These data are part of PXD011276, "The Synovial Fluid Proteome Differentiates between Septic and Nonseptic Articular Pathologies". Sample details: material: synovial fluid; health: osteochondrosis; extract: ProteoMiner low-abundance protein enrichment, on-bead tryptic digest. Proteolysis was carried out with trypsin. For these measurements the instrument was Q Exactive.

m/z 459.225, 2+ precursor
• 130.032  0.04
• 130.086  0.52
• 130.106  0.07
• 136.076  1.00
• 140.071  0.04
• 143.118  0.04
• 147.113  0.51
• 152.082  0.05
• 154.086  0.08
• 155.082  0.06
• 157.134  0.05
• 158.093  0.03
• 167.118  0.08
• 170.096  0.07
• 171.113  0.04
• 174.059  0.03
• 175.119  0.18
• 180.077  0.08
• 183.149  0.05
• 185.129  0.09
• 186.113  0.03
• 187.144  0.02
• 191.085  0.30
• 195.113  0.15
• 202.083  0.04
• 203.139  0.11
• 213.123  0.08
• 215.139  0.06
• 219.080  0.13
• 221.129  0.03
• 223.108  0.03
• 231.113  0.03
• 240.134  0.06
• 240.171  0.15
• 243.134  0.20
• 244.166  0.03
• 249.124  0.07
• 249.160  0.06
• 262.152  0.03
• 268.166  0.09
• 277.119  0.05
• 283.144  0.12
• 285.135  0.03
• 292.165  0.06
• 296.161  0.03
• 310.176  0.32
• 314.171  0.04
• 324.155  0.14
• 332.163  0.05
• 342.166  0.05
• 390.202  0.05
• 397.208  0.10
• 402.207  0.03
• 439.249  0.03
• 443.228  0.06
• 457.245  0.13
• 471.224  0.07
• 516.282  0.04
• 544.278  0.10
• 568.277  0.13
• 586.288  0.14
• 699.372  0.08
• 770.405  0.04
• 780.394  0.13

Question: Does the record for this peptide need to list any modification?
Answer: Yes - oxidation on M1.

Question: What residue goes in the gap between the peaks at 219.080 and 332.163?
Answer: A residue mass of 113.084, that of leucine or isoleucine (L/I), matches the observed gap of 113.083.

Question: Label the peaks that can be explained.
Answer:
* 147.113 = y1
* 310.176 = y2
* 457.245 = y3
* 586.288 = y4
* 699.372 = y5
* 770.405 = y6
* 219.080 = b2
* 332.163 = b3
* 130.086 = y1-NH3
* 292.165 = y2-H2O
* 568.277 = y4-H2O
* 285.135 = y4-NH3^2
* 155.082 = b2-CH4SO
* 268.166 = b3-CH4SO
* 397.208 = b4-CH4SO
* 544.278 = b5-CH4SO
* 191.085 = a2
* 157.134 = int. AL-CO
* 185.129 = int. AL
* 215.139 = int. LE-CO
* 243.134 = int. LE
* 249.124 = int. EF-CO
* 277.119 = int. EF
* 296.161 = int. ALE-H2O
* 314.171 = int. ALE
* 390.202 = int. LEF
* 136.076 = imm(Y)

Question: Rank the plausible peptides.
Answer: M(ox)ALEFYK
Certainty: 0.99

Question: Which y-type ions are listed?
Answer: y1, y2, y3, y4, y5 and y6.

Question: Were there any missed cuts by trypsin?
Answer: No, none.

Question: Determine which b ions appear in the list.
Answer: b2 and b3.

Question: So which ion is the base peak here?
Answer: m/z 136.076 is labelled imm(Y), which refers to the immonium ion of tyrosine.